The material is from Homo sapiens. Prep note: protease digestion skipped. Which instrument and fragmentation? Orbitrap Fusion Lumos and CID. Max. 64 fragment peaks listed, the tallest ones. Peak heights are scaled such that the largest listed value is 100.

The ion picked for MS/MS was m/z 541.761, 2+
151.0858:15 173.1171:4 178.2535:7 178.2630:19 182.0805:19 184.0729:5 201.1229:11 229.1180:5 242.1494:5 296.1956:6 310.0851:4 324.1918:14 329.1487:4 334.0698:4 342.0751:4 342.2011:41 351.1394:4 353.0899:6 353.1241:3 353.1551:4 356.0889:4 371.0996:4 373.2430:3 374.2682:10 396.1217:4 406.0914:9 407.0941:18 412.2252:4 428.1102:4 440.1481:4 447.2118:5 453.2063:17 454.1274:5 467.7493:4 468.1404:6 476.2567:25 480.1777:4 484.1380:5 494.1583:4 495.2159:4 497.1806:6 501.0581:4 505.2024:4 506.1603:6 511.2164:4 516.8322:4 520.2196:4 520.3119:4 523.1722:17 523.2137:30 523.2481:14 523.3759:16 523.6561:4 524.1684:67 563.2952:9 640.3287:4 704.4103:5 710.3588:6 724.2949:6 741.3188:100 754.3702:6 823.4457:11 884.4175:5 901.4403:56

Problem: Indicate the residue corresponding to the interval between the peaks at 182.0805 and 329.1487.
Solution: Subtraction gives 147.0682, which matches the residue mass of phenylalanine (F) (147.0684).

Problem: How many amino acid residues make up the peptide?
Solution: It contains 9 residues.

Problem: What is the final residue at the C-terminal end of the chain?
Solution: Tyrosine, i.e. Y.

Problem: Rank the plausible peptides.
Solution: EVIPNSNFY (prob. 0.99)

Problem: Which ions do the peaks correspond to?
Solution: y1 (182.0805), a2 (201.1229), b2 (229.1180), b3-H2O (324.1918), y2 (329.1487), b3 (342.2011), b6 (640.3287), y6-NH3 (724.2949), y6 (741.3188), b7 (754.3702), b8-NH3 (884.4175), b8 (901.4403)

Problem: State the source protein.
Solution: Structural maintenance of chromosomes protein 4 (SMC4, Q9NTJ3), residues 176 to 184.